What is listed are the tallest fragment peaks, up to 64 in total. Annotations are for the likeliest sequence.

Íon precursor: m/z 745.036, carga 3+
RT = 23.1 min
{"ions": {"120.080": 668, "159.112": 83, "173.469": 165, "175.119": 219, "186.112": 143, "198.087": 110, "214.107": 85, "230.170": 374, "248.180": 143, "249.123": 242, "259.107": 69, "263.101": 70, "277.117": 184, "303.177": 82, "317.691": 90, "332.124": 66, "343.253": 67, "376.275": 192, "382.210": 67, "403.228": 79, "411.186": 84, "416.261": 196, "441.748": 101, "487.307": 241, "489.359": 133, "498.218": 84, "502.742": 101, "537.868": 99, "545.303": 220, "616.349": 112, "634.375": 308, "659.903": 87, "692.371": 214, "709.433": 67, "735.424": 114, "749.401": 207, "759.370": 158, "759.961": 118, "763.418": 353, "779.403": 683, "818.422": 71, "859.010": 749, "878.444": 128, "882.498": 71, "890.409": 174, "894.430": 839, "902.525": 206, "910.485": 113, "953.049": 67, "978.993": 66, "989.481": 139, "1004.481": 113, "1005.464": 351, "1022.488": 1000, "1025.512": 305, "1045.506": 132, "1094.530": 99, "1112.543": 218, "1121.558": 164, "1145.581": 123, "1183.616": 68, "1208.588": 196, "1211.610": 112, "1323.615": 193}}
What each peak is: 1022.488 -> y8 | 894.430 -> y7 | 779.403 -> y6 | 120.080 -> F immonium | 230.170 -> whole tag | 763.418 -> b4 | 1005.464 -> y8-NH3 | 634.375 -> b3 | 1025.512 -> b6 | 249.123 -> a2 | 487.307 -> int(EK[TMT6plex]) | 545.303 -> y4 | 175.119 -> y1 | 1112.543 -> b7 | 692.371 -> y5 | 749.401 -> int(K[TMT6plex]EFD) | 416.261 -> y3 | 1208.588 -> y10 | 1323.615 -> y11 | 277.117 -> b2 | 1121.558 -> y9 | 735.424 -> a4 | 1004.481 -> y8-H2O | 910.485 -> b5 | 1211.610 -> b8 | 616.349 -> int(EK[TMT6plex]E) | 502.742 -> y8-H2O++ | 1094.530 -> b7-H2O | 317.691 -> b3++ | 303.177 -> y2 | 263.101 -> int(FD) | 259.107 -> b2-H2O | 1183.616 -> a8 | 382.210 -> b4++ | 978.993 -> y14++
Candidates, best first:
#1 FEK[TMT6plex]EFDSVQDSFELQR 0.99
PTMs: a TMT 6/10/11-plex tag on K3
Elemental formula: C97[13C]4H150N23[15N]O33
Matched intensity: 69%
Bonds covered: 14 of 15
Protein: Cytochrome c oxidase subunit 6, mitochondrial (CTHT_0028390, G0S7J7)
Residues: 61-76
Observed mass: 2232.086 Da
Residues whose order the peaks leave open: F1-E2

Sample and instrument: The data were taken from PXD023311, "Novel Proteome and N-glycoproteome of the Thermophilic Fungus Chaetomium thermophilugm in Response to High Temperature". Sample: Thermochaetoides thermophila. Recorded for this sample: strain: CGMCC 3.17990; material: mycelium; medium: CCM medium; time: 3 days growth; temperature: 30, 50 and 55 °C mixed in one TMT set; fraction: 5. Proteins were proteolysed with trypsin. MS instrument: Q Exactive Plus | fragmentation: HCD.